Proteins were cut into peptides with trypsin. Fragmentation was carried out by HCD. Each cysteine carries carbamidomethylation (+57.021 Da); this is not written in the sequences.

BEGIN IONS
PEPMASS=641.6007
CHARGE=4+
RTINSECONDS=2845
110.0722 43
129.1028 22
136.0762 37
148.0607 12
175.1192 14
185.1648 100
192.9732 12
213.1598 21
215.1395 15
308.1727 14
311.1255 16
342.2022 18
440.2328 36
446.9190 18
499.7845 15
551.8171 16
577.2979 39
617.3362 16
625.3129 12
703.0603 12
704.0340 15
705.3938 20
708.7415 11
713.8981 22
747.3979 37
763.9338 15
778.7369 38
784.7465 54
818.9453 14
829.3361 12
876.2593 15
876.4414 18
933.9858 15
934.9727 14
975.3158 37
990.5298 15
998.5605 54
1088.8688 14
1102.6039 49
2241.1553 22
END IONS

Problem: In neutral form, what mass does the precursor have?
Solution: First m/z − 1.00728, then × 4: 2562.374 Da.

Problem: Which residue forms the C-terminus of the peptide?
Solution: That is arginine (R).

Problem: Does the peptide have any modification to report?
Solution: No.

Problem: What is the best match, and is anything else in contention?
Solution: {"VIELNKDENVAHVLLEGLHHQR": "firm"}

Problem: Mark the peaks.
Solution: imm(H) at 110.0722, y1 at 175.1192, a2 at 185.1648, b2 at 213.1598, int. VAH at 308.1727, b3 at 342.2022, y3 at 440.2328, y11+++ at 446.9190, y9++ at 551.8171, y4 at 577.2979, y12++ at 705.3938, y6 at 747.3979, y7 at 876.4414, y16++ at 933.9858, y9 at 1102.6039

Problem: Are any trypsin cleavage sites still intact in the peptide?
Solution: 1: after K6.

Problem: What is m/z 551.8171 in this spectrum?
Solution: The ion observed at m/z 551.8171 is y9++. It represents the last 9 residues (LLEGLHHQR), charge 2+.